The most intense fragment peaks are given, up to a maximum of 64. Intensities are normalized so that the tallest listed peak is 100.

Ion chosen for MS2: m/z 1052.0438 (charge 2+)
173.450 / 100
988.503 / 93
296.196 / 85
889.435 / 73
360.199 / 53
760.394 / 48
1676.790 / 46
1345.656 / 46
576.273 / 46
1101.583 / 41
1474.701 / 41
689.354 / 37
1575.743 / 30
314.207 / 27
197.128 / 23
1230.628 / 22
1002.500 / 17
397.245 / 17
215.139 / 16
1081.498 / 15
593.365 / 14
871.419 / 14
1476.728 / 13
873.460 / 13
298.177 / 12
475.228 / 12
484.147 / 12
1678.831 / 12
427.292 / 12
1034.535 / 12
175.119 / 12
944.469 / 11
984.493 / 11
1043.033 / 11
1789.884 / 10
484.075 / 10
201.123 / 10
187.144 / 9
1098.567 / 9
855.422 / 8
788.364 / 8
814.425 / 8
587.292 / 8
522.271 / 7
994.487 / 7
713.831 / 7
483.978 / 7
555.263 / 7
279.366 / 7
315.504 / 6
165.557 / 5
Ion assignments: 175.119: y1, 360.199: y3, 475.228: y4, 576.273: y5, 689.354: y6, 760.394: y7, 889.435: y8, 988.503: y9, 1101.583: y10, 1230.628: y11, 1345.656: y12, 1474.701: y13, 1575.743: y14, 1676.790: y15, 1789.884: y16, 215.139: b2, 314.207: b3, 427.292: b4, 873.460: b8, 1002.500: b9, 871.419: y8-H2O, 197.128: b2-H2O, 296.196: b3-H2O, 984.493: b9-H2O, 187.144: a2, 1043.033: p-H2O++, 201.123: TV internal
Rank 1: ITVLTTEDEIVEALTDGQR, 99%
Molecular formula: C89H151N23O35
Share of listed intensity explained: 73%
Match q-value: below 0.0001
Organism: [Clostridium] asparagiforme

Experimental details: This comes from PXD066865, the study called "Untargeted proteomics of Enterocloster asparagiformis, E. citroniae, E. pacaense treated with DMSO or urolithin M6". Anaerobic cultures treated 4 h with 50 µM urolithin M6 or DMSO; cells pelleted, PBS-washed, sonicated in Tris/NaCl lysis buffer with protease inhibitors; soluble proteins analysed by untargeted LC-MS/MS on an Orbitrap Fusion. Conditions of this sample: material: cell lysate; treatment: vehicle (DMSO); time: 4 h. Proteolysis was carried out with trypsin. Instrument = Orbitrap Fusion.